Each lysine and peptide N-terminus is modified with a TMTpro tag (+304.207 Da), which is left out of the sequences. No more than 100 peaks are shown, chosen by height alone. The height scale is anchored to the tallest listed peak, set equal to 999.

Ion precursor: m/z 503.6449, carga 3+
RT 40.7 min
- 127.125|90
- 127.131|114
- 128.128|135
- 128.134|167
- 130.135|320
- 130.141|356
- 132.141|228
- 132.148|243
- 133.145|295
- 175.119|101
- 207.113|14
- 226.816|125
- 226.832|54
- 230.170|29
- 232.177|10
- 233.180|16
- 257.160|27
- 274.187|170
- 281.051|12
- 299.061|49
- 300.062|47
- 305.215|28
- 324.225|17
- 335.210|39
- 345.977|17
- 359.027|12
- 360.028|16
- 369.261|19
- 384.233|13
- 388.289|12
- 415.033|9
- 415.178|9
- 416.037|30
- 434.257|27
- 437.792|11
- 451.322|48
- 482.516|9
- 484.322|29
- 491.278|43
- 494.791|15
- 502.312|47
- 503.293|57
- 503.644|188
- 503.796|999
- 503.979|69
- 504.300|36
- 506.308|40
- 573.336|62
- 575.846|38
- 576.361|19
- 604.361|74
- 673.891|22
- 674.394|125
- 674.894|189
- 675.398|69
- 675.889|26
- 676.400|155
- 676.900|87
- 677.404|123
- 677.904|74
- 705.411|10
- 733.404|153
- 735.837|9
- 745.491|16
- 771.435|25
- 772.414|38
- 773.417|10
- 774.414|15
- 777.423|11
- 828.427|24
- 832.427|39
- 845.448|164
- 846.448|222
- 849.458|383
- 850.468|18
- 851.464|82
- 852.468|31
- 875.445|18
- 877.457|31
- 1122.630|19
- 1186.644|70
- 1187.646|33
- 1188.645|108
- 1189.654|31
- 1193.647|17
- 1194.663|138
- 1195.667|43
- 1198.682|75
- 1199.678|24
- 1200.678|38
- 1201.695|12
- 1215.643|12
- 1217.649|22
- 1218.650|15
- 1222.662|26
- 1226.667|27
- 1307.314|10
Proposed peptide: KHEFLAR (90%)
Calculated monoisotopic mass: 1507.9120 Da
Cleavages seen: 5 of 6
Taxon: Bdellovibrio bacteriovorus
Observed mass: 1507.913 Da
Residues the ladder does not order: L5-A6
Labelled peaks: 175.12 (y1) | 506.31 (y4) | 772.41 (y6) | 369.26 (b1^2+) | 437.79 (b2^2+) | 575.85 (b4^2+) | 503.64 (prec^3+) | 305.22 (intact tag) | 127.13 (reporter ion) | 127.13 (reporter ion) | 128.13 (reporter ion) | 128.13 (reporter ion) | 130.14 (reporter ion) | 130.14 (reporter ion) | 132.14 (reporter ion) | 132.15 (reporter ion) | 133.15 (reporter ion) | 503.98 (prec^3+ iso1) | 773.42 (y6 iso1)

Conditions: Species of origin: Bdellovibrio bacteriovorus HD100. Conditions of this sample: strain: HD100 and K-12 MG1655; material: cell pellet; genotype: wild type; medium: Ca/HEPES buffer. Enzyme used for proteolysis: trypsin. Run on Orbitrap Fusion Lumos.